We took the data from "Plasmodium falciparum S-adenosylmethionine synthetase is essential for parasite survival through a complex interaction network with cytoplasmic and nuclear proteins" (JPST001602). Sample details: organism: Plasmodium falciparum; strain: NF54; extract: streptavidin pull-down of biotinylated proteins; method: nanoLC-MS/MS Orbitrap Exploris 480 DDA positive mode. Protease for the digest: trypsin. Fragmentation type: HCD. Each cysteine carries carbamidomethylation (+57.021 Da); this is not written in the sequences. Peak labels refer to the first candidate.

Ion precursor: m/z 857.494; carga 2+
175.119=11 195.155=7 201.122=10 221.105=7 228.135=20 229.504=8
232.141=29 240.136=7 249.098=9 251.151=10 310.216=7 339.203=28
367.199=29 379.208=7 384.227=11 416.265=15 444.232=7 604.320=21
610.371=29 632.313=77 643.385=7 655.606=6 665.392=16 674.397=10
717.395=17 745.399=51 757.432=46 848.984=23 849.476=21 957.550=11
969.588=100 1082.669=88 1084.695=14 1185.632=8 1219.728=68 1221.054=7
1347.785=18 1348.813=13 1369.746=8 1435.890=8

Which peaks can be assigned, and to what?
175.119 = y1 | 232.141 = y2 | 416.265 = y4 | 643.385 = y6 | 757.432 = y7 | 969.588 = y9 | 1082.669 = y10 | 1219.728 = y11 | 610.371 = y11++ | 1347.785 = y12 | 674.397 = y12++ | 367.199 = b4 | 632.313 = b6 | 745.399 = b7 | 957.550 = b9 | 1185.632 = b11 | 1369.746 = b13 | 240.136 = a3 | 339.203 = a4 | 604.320 = a6 | 848.984 = p-NH3++ | 228.135 = internal-VQ | 251.151 = internal-HL | 379.208 = internal-QHL | 384.227 = internal-GVVQ

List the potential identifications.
{"[Gln->pyro-Glu]-QGVVQHLLVNNLAIGR": "99%"}

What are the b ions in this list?
b4, b6, b7, b9, b11 and b13.

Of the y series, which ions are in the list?
y1, y2, y4, y6, y7, y9, y10, y11 and y12.

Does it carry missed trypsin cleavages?
No, none.

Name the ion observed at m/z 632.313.
The annotation at m/z 632.313 is b6, which stands for the first 6 residues (QGVVQH), charge 1+.